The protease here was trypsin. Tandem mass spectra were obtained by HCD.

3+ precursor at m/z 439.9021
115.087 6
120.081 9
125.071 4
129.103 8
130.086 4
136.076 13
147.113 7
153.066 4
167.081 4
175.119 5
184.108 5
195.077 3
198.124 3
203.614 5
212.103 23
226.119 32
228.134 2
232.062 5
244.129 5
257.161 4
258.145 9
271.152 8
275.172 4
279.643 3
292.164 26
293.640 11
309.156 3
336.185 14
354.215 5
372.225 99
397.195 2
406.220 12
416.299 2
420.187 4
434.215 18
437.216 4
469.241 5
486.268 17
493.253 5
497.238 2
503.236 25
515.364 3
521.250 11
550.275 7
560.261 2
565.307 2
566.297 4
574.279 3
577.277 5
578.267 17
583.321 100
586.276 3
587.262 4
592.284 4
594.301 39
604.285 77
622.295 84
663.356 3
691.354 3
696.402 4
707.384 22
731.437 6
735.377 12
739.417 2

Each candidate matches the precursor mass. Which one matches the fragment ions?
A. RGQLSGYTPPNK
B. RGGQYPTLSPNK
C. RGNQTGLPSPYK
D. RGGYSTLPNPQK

RGGYSTLPNPQK, choice D. A count of matched b and y ions gives 2 for A, 2 for B, 1 for C and 12 for D.

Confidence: firm, 99%
Peaks accounted for: [(129.103, "y1-H2O"), (130.086, "y1-NH3"), (136.076, "immonium Y"), (147.113, "y1"), (184.108, "int. PN-CO"), (198.124, "int. PQ-CO"), (212.103, "int. PN"), (226.119, "int. PQ"), (257.161, "y2-H2O"), (258.145, "y2-NH3"), (271.152, "b3"), (275.172, "y2"), (292.164, "y5++"), (309.156, "int. PNP"), (354.215, "y3-H2O"), (372.225, "y3"), (406.220, "a4"), (434.215, "b4"), (437.216, "int. PNPQ"), (469.241, "y4-NH3"), (486.268, "y4"), (493.253, "a5"), (503.236, "b5-H2O"), (521.250, "b5"), (566.297, "y5-NH3"), (583.321, "y5"), (594.301, "a6"), (604.285, "b6-H2O"), (622.295, "b6"), (696.402, "y6"), (707.384, "a7"), (735.377, "b7")]